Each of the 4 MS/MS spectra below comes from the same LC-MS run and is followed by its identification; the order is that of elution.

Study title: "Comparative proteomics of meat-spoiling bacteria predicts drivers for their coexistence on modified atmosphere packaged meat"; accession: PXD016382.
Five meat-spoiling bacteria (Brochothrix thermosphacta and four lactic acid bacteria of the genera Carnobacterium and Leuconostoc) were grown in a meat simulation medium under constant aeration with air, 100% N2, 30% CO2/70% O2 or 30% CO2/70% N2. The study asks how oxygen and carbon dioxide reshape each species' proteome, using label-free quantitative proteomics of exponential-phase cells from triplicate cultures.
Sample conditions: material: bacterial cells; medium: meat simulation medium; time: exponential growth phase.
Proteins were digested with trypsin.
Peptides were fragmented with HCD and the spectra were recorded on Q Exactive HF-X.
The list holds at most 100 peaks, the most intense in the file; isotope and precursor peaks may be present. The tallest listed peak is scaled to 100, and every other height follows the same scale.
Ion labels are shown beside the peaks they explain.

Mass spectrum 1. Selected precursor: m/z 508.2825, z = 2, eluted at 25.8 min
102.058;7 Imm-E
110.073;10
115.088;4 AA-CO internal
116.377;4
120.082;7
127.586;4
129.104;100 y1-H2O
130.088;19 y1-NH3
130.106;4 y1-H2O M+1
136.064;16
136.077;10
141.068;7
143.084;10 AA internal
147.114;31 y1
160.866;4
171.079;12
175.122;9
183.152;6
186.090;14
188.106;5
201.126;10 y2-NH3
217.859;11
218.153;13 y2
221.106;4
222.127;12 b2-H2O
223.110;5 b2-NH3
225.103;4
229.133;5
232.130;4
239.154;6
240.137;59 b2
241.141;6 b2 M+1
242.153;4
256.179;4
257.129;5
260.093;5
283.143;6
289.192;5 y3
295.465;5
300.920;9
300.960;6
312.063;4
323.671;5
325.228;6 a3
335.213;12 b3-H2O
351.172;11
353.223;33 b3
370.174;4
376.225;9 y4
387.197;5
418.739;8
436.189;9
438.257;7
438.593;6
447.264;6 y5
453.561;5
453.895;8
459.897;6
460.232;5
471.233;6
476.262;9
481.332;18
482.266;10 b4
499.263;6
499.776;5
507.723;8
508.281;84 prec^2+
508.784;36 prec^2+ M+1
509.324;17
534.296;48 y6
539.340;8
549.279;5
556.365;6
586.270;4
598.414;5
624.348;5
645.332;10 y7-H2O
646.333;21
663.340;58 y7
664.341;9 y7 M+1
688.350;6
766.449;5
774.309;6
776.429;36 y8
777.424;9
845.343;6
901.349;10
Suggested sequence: (-17.03)-QKIESASAAK (confident)

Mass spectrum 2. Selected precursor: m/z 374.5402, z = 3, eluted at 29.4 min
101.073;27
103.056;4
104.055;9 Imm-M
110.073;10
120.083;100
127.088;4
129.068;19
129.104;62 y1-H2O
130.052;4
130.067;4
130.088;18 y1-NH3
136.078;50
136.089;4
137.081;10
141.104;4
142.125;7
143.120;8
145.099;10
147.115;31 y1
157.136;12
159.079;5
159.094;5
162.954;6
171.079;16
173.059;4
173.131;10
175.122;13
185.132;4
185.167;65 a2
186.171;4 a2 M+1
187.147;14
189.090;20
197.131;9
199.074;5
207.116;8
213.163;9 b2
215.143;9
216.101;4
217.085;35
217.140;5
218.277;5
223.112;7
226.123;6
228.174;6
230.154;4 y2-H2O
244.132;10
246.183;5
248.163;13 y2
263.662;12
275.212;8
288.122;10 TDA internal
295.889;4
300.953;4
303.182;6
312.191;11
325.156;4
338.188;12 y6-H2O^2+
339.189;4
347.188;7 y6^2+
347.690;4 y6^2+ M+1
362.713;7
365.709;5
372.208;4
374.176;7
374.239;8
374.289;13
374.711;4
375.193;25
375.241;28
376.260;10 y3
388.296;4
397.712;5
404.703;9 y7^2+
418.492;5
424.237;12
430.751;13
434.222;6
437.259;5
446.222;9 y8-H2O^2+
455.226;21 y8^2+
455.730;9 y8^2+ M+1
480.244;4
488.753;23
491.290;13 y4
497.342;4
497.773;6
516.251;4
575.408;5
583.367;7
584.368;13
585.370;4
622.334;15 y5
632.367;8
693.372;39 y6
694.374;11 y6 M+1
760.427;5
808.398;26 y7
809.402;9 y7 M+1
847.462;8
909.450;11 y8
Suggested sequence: VITDAMDKTK (confident)
Probably co-isolated: GAFSQDEIKK, 3+, precursor 374.87. Ions: b2 129.068 | y2 275.212 | y3 388.296 | y5 632.367 | y6 760.427 | y7 847.462

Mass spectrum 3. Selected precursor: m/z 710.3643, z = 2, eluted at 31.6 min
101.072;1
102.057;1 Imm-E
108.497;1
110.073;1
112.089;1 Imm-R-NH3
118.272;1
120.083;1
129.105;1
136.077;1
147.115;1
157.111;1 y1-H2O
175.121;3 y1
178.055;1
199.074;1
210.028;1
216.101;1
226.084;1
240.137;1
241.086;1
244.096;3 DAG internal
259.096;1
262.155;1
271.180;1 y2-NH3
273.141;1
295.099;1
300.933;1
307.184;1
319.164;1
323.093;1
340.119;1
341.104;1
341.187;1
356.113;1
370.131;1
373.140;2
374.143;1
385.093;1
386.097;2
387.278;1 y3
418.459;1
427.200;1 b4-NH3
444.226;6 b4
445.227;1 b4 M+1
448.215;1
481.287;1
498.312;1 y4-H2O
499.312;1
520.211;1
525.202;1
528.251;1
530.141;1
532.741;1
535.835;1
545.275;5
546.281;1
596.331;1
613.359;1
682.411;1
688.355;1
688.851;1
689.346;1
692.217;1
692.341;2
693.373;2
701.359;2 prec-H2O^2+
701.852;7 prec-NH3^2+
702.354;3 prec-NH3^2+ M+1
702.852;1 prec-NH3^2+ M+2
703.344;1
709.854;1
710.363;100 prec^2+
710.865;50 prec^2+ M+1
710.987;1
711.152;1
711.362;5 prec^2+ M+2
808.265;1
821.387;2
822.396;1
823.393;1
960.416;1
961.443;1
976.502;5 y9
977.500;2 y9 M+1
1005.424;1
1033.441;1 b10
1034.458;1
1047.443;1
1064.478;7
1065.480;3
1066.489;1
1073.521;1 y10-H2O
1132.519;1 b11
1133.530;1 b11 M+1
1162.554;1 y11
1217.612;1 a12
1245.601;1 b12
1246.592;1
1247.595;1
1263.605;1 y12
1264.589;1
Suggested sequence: RTADAGMNSEVIR (confident)

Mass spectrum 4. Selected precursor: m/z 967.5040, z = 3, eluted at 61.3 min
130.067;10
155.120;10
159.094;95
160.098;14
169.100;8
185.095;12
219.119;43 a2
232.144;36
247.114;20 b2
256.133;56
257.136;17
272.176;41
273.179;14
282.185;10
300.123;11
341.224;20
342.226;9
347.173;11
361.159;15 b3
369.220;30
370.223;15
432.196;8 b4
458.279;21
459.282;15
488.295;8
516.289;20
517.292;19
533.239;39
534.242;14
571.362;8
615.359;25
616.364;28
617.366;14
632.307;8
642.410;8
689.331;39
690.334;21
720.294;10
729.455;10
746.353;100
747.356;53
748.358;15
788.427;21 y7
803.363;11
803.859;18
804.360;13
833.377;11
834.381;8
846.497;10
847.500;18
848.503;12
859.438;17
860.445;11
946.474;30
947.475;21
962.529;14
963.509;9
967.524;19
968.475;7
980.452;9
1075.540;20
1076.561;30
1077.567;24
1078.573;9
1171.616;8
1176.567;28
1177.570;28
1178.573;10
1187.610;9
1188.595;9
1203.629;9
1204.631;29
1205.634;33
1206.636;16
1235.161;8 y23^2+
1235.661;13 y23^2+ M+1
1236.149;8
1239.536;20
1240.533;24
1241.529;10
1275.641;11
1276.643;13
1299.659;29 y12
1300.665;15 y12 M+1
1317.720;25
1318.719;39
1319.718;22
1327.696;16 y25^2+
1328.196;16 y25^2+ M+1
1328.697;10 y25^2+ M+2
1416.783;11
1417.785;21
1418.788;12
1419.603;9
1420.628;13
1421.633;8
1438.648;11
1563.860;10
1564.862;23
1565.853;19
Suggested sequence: M(+15.99)VNAGALFAEFHALLPADEVPEKTEGK (probable)